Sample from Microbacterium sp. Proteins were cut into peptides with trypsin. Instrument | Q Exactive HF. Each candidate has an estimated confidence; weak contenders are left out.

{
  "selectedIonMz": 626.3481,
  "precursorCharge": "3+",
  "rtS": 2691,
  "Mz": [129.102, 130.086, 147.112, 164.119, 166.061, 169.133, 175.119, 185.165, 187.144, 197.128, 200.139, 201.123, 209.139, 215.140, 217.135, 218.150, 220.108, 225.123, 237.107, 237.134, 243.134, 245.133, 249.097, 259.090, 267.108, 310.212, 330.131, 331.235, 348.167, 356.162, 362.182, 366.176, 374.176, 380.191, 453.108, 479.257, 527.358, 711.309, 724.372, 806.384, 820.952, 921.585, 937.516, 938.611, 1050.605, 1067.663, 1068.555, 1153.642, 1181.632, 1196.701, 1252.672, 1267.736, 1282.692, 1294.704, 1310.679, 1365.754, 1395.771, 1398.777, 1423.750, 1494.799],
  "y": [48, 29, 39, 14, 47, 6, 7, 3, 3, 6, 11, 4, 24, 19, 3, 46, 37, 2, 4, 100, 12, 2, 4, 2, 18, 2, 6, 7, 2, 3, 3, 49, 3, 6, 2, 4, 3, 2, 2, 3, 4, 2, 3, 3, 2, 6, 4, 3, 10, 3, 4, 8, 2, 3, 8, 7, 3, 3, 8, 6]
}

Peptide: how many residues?
Residue count: 17.

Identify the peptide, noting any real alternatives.
VHEIMAEEGVRVPVIAK
How sure: confident

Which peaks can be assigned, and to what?
y1-H2O = 129.10, y1-NH3 = 130.09, y1 = 147.11, int. VP-CO = 169.13, int. VP = 197.13, y2-H2O = 200.14, y2-NH3 = 201.12, a2 = 209.14, int. EI-CO = 215.14, int. IM-CO = 217.14, y2 = 218.15, int. EI-H2O = 225.12, b2 = 237.13, int. EI = 243.13, int. IM = 245.13, int. HE-H2O = 249.10, int. EE = 259.09, int. HE = 267.11, int. PVI = 310.21, int. AEE = 330.13, y3 = 331.24, b3-H2O = 348.17, int. EIM-H2O = 356.16, int. HEI-H2O = 362.18, b3 = 366.18, int. EIM = 374.18, int. HEI = 380.19, b4 = 479.26, y5 = 527.36, b13++ = 724.37, y15++ = 820.95, y9-NH3 = 921.59, y9 = 938.61, y10 = 1067.66, y11 = 1196.70, y12 = 1267.74, y13 = 1398.78

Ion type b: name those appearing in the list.
b2, b3, b4 and b13.

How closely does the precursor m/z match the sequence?
By calculation the m/z is 626.3486, which means an error of -0.8 ppm.

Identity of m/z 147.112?
The signal at m/z 147.112 corresponds to y1, namely the last residue (K), charge 1+.

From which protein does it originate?
Pyruvate kinase (MLI01_18740, A0A4Y4B869, Microbacterium maritypicum), residues 201 to 217 (other genes whose proteins hold it: 1).